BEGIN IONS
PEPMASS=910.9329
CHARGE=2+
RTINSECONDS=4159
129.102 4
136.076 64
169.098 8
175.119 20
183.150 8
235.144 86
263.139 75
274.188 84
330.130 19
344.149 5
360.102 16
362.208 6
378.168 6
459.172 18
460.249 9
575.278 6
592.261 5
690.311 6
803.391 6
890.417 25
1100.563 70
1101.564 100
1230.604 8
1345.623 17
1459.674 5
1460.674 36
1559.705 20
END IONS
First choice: VYVDDEPISLDDADVR
Confidence: 99%
Modified residues: none
Monoisotopic mass: 1819.8476 Da
Mass error: +2.0 ppm
Share of listed intensity explained: 72%
Measured neutral mass: 1819.851 Da
Order not shown by the fragments: V1-Y2, P7-I8, A13-D14
Peak identities:
immonium Y 136.076
y1 175.119
a2 235.144
b2 263.139
y2 274.188
internal-VDD 330.130
internal-DDE 360.102
b3 362.208
internal-YVD 378.168
internal-VDDE 459.172
y4 460.249
y5 575.278
b5 592.261
y6 690.311
y7 803.391
y8 890.417
y10 1100.563
y13 1459.674

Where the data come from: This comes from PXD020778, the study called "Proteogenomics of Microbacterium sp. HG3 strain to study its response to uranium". The sample analysed here came from Microbacterium sp. Sample details: strain: HG3. Proteins were proteolysed with trypsin. Data acquired on Q Exactive HF.